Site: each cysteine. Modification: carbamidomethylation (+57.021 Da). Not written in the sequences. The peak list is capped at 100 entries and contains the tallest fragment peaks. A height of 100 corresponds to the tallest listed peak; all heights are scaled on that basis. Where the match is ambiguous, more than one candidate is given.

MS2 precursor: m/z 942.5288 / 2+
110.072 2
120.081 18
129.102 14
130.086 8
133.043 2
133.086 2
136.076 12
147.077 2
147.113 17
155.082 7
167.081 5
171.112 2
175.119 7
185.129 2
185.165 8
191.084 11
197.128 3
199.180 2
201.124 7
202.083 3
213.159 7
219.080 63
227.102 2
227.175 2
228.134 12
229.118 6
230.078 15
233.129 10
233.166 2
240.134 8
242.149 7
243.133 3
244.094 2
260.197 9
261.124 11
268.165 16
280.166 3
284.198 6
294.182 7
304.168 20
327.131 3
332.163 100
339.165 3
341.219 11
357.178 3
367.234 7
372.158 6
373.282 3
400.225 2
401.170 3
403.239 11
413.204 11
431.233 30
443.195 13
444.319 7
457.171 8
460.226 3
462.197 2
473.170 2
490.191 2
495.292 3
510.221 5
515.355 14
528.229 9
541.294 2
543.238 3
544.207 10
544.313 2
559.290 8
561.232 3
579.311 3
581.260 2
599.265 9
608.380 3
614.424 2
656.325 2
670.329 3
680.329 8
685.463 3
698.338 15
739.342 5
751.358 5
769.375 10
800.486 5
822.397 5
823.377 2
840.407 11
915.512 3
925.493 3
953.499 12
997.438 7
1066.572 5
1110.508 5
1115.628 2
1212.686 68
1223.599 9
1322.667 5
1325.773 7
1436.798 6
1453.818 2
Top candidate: M(ox)ALVQLPSIDDAVAALIK 99%
Formula: C84H146N20O26S; Error: -0.4 ppm; Intensity explained: 65%; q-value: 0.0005; Measured neutral mass: 1883.043 Da
Explained peaks:
ion	m/z
y1-H2O	129.102
y1-NH3	130.086
y1	147.113
b2-CH4SO	155.082
internal AV	171.112
internal AL	185.129
internal LV-CO	185.165
a2	191.084
internal LI-CO	199.180
internal SI	201.124
internal LV	213.159
b2	219.080
internal LI	227.175
internal VQ	228.134
internal ID	229.118
internal QL	242.149
y2	260.197
b3-CH4SO	268.165
internal ALV	284.198
a3	304.168
b3	332.163
internal LVQ	341.219
internal DAVA	357.178
b4-CH4SO	367.234
y3	373.282
internal DDAV	401.170
a4	403.239
internal PSID	413.204
b4	431.233
y4	444.319
b5-CH4SO	495.292
y5	515.355
internal PSIDD	528.229
b5	559.290
internal PSIDDA	599.265
b6-CH4SO	608.380
y6	614.424
y7	685.463
y8	800.486
y9	915.512
b10-H2O	1066.572
y11	1115.628
y12	1212.686
y13	1325.773
y14-NH3	1436.798
y14	1453.818

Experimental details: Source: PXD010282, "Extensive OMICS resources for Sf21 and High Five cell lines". The study covers Spodoptera frugiperda and Trichoplusia ni. Sample details: strain: Sf21; material: cells; extract: tryptic peptides, high pH reversed-phase prefractionated; method: MaxQuant Andromeda peak list, HCD FTMS. Digestion enzyme: trypsin. Fragment peaks have been charge-reduced to 1+ wherever their charge could be determined.